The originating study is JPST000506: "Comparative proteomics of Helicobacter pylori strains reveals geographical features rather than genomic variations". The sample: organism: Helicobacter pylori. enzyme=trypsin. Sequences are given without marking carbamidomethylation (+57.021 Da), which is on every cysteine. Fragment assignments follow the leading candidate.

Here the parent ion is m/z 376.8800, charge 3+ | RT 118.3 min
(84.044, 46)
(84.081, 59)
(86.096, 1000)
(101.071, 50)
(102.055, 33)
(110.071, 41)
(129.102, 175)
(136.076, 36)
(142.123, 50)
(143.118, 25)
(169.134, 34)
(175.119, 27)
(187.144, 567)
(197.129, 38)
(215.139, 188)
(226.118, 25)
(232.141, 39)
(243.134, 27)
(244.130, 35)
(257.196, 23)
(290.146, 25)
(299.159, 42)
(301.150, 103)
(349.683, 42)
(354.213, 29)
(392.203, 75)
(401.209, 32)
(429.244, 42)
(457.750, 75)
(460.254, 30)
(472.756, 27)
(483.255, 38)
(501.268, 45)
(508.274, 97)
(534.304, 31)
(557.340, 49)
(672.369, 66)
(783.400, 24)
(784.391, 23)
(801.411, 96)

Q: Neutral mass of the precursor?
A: Neutral mass = 3 × (m/z − 1.00728) = 1127.618 Da.

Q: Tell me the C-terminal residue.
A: A (alanine).

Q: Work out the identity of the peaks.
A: 301.15 is y3+, 429.24 is y4+, 557.34 is y5+, 672.37 is y6+, 801.41 is y7+, 401.21 is y7++, 457.75 is y8++, 508.27 is y9++, 215.14 is b2+, 783.40 is y7-H2O+, 784.39 is y7-NH3+, 392.20 is y7-H2O++, 197.13 is b2-H2O+, 187.14 is a2+, 243.13 is LE internal, 244.13 is DK internal, 257.20 is KK internal, 501.27 is EDKK internal, 84.04 is imm E-H2O, 84.08 is imm K-NH3, 86.10 is imm L/I, 102.06 is imm E

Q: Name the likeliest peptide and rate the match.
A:
1. ITLEDKKPNA (0.99)

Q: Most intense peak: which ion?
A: m/z 86.096 = imm L/I; the immonium ion of leucine or isoleucine.